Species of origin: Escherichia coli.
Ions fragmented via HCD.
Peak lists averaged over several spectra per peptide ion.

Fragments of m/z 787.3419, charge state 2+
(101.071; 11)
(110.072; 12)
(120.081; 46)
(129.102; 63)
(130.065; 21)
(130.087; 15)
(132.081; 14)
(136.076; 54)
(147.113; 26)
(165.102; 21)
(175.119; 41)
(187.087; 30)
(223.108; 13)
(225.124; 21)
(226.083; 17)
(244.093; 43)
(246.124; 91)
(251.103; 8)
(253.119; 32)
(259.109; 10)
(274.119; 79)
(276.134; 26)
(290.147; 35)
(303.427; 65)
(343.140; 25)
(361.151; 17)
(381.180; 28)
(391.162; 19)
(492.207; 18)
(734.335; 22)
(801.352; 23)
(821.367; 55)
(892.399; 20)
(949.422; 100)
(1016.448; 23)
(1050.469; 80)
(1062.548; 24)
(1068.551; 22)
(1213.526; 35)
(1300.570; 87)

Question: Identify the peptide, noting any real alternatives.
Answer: SWSYTGASLESDDR (99%)

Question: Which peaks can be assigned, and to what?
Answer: 175.119 -> y1, 290.147 -> y2, 492.207 -> y4, 734.335 -> y6, 821.367 -> y7, 892.399 -> y8, 949.422 -> y9, 1050.469 -> y10, 1213.526 -> y11, 1300.570 -> y12, 274.119 -> b2, 361.151 -> b3, 343.140 -> b3-H2O, 246.124 -> a2, 223.108 -> int SY-CO, 251.103 -> int SY, 136.076 -> Imm-Y

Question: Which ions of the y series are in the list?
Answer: y1, y2, y4, y6, y7, y8, y9, y10, y11 and y12.